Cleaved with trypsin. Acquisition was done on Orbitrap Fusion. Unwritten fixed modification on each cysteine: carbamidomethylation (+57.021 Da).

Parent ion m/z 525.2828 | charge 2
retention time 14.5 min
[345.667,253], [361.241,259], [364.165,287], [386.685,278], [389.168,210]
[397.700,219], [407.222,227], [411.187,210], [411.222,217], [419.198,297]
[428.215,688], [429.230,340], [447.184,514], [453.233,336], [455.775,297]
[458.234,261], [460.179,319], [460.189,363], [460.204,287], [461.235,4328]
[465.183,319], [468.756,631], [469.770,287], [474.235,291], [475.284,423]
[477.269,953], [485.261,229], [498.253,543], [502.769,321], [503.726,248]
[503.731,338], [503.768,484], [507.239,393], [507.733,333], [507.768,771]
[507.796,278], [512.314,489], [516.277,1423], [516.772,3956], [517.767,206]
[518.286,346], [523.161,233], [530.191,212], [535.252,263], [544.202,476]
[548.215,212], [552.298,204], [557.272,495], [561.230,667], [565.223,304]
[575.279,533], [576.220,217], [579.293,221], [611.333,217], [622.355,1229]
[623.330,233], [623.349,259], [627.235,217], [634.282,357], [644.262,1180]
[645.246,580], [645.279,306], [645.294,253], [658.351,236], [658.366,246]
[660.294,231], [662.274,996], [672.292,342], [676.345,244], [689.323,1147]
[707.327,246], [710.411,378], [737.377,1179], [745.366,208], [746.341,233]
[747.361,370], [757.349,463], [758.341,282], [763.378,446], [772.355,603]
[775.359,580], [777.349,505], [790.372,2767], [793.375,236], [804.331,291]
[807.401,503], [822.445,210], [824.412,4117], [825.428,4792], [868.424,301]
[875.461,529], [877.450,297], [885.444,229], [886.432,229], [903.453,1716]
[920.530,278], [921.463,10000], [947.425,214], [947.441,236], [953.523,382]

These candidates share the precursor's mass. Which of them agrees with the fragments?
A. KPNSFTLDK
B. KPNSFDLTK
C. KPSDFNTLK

Choice C, KPSDFNTLK. How many b and y ions does each candidate match? 5 for A, 7 for B and 12 for C.

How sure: high
Fragment ions: 361.241 (y3), 386.685 (b7-H2O 2+), 411.187 (b4-NH3), 428.215 (b4), 447.184 (int(PSDF)), 461.235 (y8 2+), 475.284 (y4), 516.277 (prec-H2O 2+), 516.772 (prec-NH3 2+), 557.272 (b5-H2O), 561.230 (int(PSDFN)), 575.279 (b5), 622.355 (y5), 662.274 (int(PSDFNT)), 672.292 (b6-NH3), 689.323 (b6), 737.377 (y6), 772.355 (b7-H2O), 790.372 (b7), 824.412 (y7), 875.461 (a8), 885.444 (b8-H2O), 886.432 (b8-NH3), 903.453 (b8), 921.463 (y8)